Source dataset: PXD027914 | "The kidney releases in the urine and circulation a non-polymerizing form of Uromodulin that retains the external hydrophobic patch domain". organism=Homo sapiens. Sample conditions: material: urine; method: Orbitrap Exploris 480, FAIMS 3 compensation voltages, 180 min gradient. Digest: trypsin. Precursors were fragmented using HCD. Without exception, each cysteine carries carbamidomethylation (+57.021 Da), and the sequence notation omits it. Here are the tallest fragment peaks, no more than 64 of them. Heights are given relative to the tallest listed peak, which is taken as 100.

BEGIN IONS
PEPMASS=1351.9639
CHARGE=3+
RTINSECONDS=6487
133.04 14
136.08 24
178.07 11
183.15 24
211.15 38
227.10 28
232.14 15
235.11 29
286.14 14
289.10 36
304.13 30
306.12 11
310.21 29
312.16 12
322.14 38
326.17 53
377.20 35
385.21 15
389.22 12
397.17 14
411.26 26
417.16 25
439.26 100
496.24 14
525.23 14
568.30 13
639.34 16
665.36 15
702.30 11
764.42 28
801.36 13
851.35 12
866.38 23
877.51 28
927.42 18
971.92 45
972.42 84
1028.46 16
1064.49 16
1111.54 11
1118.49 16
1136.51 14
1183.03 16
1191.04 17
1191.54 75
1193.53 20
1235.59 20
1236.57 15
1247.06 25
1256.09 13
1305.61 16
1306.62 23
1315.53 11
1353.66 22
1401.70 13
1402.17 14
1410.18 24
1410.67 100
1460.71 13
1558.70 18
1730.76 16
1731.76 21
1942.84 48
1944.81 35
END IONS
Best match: YASICQQN[Deamidated]GLVPIVEPEVIPDGDHDLEHCQYVTEK
Probability correct: 80%
Measured neutral mass: 4052.870 Da
Peak assignments: 377.20 is y(3), 639.34 is y(5), 927.42 is y(7), 1064.49 is y(8), 1193.53 is y(9), 1306.62 is y(10), 1558.70 is y(12), 1730.76 is y(14), 1942.84 is y(16), 971.92 is y(16)^2, 1028.46 is y(17)^2, 1191.04 is y(20)^2, 1410.18 is y(24)^2, 235.11 is b(2), 322.14 is b(3), 1136.51 is b(10), 1235.59 is b(11), 702.30 is y(11)-18^2, 1247.06 is y(21)-17^2, 304.13 is b(3)-18, 1118.49 is b(10)-18, 286.14 is N[Deamidated]GL internal, 310.21 is LVP internal, 326.17 is VEP internal, 385.21 is N[Deamidated]GLV internal, 417.16 is CQQ internal, 439.26 is PIVE internal, 665.36 is PIVEPE internal, 133.04 is imm C(cam), 136.08 is imm Y, 972.42 is y(16)^2+i, 1731.76 is y(14)+i